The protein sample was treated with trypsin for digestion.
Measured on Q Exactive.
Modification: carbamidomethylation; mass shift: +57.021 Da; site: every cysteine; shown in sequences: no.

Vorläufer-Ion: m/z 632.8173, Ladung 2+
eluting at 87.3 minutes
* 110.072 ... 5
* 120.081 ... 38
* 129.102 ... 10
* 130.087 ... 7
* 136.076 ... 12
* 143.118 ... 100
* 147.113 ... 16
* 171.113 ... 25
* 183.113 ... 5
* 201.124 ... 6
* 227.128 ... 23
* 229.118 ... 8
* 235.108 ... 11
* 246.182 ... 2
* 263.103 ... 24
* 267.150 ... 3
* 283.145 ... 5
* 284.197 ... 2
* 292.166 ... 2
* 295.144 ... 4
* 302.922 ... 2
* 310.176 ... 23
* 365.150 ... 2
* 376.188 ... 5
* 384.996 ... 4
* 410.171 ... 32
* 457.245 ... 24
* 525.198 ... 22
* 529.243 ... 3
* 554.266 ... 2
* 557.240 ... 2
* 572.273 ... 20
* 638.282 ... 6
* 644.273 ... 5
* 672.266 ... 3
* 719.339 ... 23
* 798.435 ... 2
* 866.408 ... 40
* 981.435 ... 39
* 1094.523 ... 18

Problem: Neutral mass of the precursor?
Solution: The expression (m/z − 1.00728) × 2 evaluates to 1263.620 Da.

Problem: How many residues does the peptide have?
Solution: Its length is 10 residues.

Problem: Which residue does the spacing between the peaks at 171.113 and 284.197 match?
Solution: They sit 113.084 apart, and that matches leucine or isoleucine (L/I) (residue mass 113.084).

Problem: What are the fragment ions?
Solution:
imm. F 120.08
y1-H2O 129.10
y1-NH3 130.09
imm. Y 136.08
a2 143.12
y1 147.11
b2 171.11
internal LD-CO 201.12
internal LD 229.12
internal DF-CO 235.11
internal DF 263.10
internal FF-CO 267.15
b3 284.20
y2-H2O 292.17
internal FF 295.14
y2 310.18
internal LDF 376.19
internal DFF 410.17
y3 457.25
internal DFFD 525.20
y4-H2O 554.27
internal FFDF 557.24
y4 572.27
y5 719.34
y6 866.41
y7 981.44
y8 1094.52

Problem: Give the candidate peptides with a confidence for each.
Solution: GILDFFDFYK (99%)

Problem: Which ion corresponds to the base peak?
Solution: The ion at m/z 143.118 is a2, corresponding to the first 2 residues (GI), charge 1+, minus CO.